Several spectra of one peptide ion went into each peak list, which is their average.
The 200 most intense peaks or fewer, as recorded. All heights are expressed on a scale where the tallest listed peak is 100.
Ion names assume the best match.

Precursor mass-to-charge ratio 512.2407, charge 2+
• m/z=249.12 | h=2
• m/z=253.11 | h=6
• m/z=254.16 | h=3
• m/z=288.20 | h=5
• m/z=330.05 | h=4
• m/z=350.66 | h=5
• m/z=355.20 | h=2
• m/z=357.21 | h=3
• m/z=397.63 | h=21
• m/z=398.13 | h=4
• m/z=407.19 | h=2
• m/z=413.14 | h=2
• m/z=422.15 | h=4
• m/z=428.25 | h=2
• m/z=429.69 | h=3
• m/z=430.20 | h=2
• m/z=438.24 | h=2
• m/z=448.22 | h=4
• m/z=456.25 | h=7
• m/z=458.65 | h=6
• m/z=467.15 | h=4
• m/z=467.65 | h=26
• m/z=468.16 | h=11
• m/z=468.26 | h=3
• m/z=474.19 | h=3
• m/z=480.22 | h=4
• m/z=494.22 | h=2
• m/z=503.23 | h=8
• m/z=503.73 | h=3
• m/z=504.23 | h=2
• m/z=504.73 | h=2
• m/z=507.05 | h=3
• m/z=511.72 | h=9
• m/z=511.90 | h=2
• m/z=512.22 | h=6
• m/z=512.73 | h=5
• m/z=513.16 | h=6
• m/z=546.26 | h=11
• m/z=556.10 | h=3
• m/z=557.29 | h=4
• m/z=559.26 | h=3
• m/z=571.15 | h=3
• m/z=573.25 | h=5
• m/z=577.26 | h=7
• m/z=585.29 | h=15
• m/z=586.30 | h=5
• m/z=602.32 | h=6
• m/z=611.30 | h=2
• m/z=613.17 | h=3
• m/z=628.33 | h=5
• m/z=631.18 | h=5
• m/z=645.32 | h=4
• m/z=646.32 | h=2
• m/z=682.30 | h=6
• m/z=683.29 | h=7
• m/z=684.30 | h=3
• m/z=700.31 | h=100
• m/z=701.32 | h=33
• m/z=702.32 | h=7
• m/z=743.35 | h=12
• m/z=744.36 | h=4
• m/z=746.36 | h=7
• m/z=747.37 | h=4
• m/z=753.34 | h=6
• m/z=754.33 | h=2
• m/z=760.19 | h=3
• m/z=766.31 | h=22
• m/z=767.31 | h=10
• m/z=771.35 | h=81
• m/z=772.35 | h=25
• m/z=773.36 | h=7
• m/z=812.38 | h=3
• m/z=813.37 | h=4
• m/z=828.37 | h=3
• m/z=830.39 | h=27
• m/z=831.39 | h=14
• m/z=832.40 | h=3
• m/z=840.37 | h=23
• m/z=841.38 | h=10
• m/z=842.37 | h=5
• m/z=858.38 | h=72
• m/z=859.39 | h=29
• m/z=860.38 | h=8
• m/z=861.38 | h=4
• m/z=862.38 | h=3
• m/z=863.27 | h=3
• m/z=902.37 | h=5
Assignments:
  253.11 y2 +SF
  254.16 b2 +RP
  355.20 b3 +T
  456.25 b4 +T
  585.29 b5 +E
  700.31 b6 +D
  350.66 b6^2
  771.35 b7 +A
  858.38 b8 +S
  429.69 b8^2
  438.24 b4-H2O
  682.30 b6-H2O
  683.29 b6-NH3
  753.34 b7-H2O
  754.33 b7-NH3
  840.37 b8-H2O
  428.25 a4
  557.29 a5
  743.35 a7
  830.39 a8
  503.23 prec-H2O^2
  512.22 prec^2
  430.20 b8^2 isotope
  503.73 prec-H2O^2 isotope
  504.23 prec-H2O^2 2nd isotope
  504.73 prec-H2O^2 3rd isotope
  512.73 prec^2 isotope
  586.30 b5 isotope
  684.30 b6-NH3 isotope
  701.32 b6 isotope
  702.32 b6 2nd isotope
  744.36 a7 isotope
  772.35 b7 isotope
  773.36 b7 2nd isotope
  831.39 a8 isotope
  832.40 a8 2nd isotope
  841.38 b8-H2O isotope
  842.37 b8-H2O 2nd isotope
  859.39 b8 isotope
  860.38 b8 2nd isotope
  861.38 b8 3rd isotope
Best match: RPTTEDASF
Match confidence: 0.99
Chemical formula: C43H66N12O17
Share of listed intensity explained: 69%
Order not shown by the fragments: R1-P2

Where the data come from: Sample source (organism): Zea mays. The data were collected using CID fragmentation.